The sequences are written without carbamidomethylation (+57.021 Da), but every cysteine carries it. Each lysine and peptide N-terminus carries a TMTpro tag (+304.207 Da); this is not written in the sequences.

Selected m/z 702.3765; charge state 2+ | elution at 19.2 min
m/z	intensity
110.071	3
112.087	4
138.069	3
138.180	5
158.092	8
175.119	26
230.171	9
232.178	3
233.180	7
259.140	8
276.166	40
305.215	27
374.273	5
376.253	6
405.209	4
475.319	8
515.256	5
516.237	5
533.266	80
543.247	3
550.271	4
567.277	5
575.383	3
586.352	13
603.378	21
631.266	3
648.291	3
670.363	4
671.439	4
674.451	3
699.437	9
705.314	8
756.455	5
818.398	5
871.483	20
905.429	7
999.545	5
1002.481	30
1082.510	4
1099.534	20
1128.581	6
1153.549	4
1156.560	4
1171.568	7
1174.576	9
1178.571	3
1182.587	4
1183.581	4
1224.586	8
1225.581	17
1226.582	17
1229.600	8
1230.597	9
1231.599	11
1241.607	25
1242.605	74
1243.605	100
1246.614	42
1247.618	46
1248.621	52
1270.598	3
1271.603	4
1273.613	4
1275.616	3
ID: PPSLGDQETR
Assignment confidence: secure, 99%
Mods: only the fixed ones
Theoretical neutral mass: 1402.7377 Da
Mass error: +0.5 ppm
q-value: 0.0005
Protein: Sperm-associated antigen 7 (SPAG7, O75391)
Protein positions: 15-24
Taxon: Homo sapiens
Precursor neutral mass: 1402.738 Da
Stretches of unproven order: none
Fragment ions: 112.09 = imm. R-NH3 | 158.09 = y1-NH3+ | 175.12 = y1+ | 259.14 = y2-NH3+ | 276.17 = y2+ | 305.22 = whole tag | 374.27 = a1+ | 405.21 = y3+ | 515.26 = y4-H2O+ | 516.24 = y4-NH3+ | 533.27 = y4+ | 586.35 = b3+ | 631.27 = y5-NH3+ | 648.29 = y5+ | 671.44 = a4+ | 699.44 = b4+ | 705.31 = y6+ | 756.46 = b5+ | 818.40 = y7+ | 871.48 = b6+ | 905.43 = y8+ | 999.55 = b7+ | 1002.48 = y9+ | 1128.58 = b8+

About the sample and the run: The specimen is from Homo sapiens. Experimental condition: material: cells. For digestion, trypsin was used. Acquired with HCD fragmentation.